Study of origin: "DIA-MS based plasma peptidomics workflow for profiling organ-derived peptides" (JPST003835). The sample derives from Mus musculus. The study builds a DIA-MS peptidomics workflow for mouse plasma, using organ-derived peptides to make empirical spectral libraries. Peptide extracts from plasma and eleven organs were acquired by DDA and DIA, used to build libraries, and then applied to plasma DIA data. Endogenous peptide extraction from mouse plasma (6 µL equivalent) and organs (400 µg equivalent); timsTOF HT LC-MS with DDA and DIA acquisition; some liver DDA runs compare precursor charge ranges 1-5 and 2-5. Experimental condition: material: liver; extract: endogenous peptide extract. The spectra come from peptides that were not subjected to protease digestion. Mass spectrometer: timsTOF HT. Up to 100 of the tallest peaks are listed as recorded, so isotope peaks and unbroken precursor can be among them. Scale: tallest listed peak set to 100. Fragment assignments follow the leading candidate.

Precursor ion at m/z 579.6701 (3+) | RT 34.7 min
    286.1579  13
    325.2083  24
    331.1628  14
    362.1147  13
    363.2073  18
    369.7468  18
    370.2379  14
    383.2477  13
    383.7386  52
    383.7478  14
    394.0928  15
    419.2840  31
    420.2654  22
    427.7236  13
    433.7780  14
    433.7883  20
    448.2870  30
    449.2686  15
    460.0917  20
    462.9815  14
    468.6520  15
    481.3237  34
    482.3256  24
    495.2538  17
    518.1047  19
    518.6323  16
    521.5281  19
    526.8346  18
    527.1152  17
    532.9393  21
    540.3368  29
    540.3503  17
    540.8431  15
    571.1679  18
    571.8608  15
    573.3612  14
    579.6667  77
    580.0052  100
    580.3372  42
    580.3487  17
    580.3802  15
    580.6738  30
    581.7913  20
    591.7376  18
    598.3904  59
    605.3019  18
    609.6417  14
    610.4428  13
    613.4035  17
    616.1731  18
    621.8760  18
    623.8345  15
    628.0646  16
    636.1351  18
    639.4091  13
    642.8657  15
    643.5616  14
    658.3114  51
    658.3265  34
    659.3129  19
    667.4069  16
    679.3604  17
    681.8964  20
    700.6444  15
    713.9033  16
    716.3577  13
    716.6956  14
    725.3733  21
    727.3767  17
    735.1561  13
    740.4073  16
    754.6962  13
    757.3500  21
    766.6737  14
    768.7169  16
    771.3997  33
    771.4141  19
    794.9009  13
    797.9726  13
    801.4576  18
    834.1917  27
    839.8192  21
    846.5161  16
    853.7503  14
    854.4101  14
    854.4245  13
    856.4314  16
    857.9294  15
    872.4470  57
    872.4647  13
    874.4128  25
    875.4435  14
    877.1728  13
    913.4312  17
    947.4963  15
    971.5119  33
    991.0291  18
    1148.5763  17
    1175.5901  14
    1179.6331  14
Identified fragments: 495.2538 [y4], 658.3114 [y5], 771.3997 [y6], 872.4470 [y7], 971.5119 [y8], 481.3237 [b4], 667.4069 [b5], 383.7386 [b6++], 540.3368 [b9++], 621.8760 [b10++], 427.7236 [y7-H2O++], 639.4091 [a5], 579.6667 [precursor+++], 540.8431 [b9++ isotope], 580.0052 [precursor+++ isotope], 580.3372 [precursor+++ 2nd isotope], 580.6738 [precursor+++ 3rd isotope], 659.3129 [y5 isotope]
Peptide call: RVPKWVVTLYNSKF
P(correct): 99%
Modified residues: none
Monoisotopic mass: 1735.9774 Da
Precursor mass error: +6.4 ppm
Bond coverage: 7 of 13
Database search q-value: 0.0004
Species: Mus musculus
Precursor neutral mass: 1735.988 Da
Residues whose order the peaks leave open: R1-K4, N11-F14